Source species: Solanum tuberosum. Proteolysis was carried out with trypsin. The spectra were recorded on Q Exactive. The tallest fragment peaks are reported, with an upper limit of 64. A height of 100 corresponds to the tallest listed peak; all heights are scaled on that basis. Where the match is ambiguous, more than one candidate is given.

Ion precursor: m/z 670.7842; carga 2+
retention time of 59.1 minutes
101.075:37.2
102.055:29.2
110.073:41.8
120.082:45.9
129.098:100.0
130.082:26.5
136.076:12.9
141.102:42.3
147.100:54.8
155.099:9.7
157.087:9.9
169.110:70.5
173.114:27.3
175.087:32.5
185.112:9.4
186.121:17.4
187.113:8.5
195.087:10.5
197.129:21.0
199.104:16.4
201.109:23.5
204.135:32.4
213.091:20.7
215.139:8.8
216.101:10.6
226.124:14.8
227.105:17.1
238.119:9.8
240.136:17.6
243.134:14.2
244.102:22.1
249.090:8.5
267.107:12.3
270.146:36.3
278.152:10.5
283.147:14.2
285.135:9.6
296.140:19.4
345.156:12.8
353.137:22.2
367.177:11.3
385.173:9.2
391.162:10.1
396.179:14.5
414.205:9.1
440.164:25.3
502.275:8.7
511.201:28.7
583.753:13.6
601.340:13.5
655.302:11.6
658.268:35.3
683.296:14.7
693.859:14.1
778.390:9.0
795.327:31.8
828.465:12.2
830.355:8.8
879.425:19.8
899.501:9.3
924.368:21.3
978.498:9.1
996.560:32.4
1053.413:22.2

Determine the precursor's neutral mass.
Computed: 1339.554 Da. Method: (m/z − 1.00728) × 2.

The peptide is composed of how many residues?
Residues: 12.

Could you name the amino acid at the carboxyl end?
Lysine, written K.

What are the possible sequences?
SSLEEHFASC[Methylthio]GK, 0.99

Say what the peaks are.
120.082 imm(F); 110.073 imm(H); 270.146 b3-H2O; 658.268 y6; 204.135 y2; 795.327 y7; 102.055 imm(E); 511.201 y5; 440.164 y4; 353.137 y3; 1053.413 y9; 924.368 y8; 683.296 b6; 583.753 y10 2+; 655.302 a6